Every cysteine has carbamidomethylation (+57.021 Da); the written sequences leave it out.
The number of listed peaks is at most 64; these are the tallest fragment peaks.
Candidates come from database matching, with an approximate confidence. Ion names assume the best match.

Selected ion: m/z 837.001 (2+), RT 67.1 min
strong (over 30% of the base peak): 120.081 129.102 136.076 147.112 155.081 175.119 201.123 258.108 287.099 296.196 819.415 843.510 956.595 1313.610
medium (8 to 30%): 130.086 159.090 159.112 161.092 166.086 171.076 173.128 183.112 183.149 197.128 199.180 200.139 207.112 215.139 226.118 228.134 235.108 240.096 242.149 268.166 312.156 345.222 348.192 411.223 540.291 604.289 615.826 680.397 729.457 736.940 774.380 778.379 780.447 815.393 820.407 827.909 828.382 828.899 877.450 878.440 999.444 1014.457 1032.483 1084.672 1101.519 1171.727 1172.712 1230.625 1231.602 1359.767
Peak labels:
y1+ +R 175.119
y3+ +GL 345.222
y7+ 729.457
y8+ +N 843.510
y9+ +L 956.595
y10+ +K 1084.672
y11+ +S 1171.727
y13++ +ST 680.397
y14++ +L 736.940
y15++ +S 780.447
b2+ +LS 201.123
b2-H2O+ 183.112
b3-H2O+ 296.196
a2+ 173.128
internal-AIG 242.149
Peptide call: LSLSTSKLNSLAIGLR [0.99]
Mods: none; Monoisotopic mass: 1671.9883 Da; Matched intensity: 28%; Source protein: Delta-1-pyrroline-5-carboxylate synthase (Aldh18a1, Q9Z110); Location: 426-441; Protein's organism: Mus musculus; Observed mass: 1671.987 Da; Order not fixed by the main ion series: S4-T5, S10-I13, G14-L15

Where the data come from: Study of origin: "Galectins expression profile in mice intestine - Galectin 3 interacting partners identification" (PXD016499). The origin of the sample is Mus musculus. Experimental condition: strain: C57BL/6; material: jejunum enterocytes. enzyme=trypsin. Ion dissociation was performed by HCD.